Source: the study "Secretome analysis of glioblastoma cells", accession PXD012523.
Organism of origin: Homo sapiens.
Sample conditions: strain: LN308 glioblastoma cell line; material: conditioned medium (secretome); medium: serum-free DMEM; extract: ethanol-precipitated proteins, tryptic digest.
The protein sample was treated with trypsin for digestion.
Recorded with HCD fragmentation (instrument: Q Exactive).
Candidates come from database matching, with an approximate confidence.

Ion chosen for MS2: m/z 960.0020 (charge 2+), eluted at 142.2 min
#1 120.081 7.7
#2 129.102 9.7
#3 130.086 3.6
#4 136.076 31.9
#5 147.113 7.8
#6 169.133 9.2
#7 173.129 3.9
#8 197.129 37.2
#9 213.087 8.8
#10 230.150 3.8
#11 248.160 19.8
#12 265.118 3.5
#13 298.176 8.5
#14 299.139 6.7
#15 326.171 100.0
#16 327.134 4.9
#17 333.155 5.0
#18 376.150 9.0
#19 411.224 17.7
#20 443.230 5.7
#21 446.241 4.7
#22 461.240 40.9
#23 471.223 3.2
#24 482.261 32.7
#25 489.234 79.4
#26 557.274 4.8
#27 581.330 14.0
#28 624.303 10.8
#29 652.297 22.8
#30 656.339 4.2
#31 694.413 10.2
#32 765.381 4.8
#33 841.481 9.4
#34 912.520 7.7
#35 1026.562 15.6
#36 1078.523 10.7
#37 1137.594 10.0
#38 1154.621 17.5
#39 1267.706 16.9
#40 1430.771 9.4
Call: [+26.0157]-LGEYYLQNAFLVAYTK
P(correct): 85%
Alternatives: none close
PTMs: an acetaldehyde adduct on the N-terminus; Precursor mass error: +0.9 ppm; Explained intensity: 94%; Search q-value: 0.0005; Source protein: Alpha-fetoprotein (AFP, P02771); Location: 422-437; Residues the ladder does not order: L1-G2
Fragment matches:
#1 120.081 7.7 <imm(F)>
#2 129.102 9.7 <y1-H2O+>
#3 130.086 3.6 <y1-NH3+>
#4 136.076 31.9 <imm(Y)>
#5 147.113 7.8 <y1+>
#6 169.133 9.2 <a2+>
#7 173.129 3.9 <unassigned>
#8 197.129 37.2 <b2+>
#9 213.087 8.8 <unassigned>
#10 230.150 3.8 <y2-H2O+>
#11 248.160 19.8 <y2+>
#12 265.118 3.5 <int(YT)>
#13 298.176 8.5 <a3+>
#14 299.139 6.7 <int(YY-CO)>
#15 326.171 100.0 <b3+>
#16 327.134 4.9 <int(YY)>
#17 333.155 5.0 <int(NAF)>
#18 376.150 9.0 <unassigned>
#19 411.224 17.7 <y3+>
#20 443.230 5.7 <unassigned>
#21 446.241 4.7 <int(NAFL)>
#22 461.240 40.9 <a4+>
#23 471.223 3.2 <b4-H2O+>
#24 482.261 32.7 <y4+>
#25 489.234 79.4 <b4+>
#26 557.274 4.8 <unassigned>
#27 581.330 14.0 <y5+>
#28 624.303 10.8 <a5+>
#29 652.297 22.8 <b5+>
#30 656.339 4.2 <unassigned>
#31 694.413 10.2 <y6+>
#32 765.381 4.8 <b6+>
#33 841.481 9.4 <y7+>
#34 912.520 7.7 <y8+>
#35 1026.562 15.6 <y9+>
#36 1078.523 10.7 <b9+>
#37 1137.594 10.0 <y10-NH3+>
#38 1154.621 17.5 <y10+>
#39 1267.706 16.9 <y11+>
#40 1430.771 9.4 <y12+>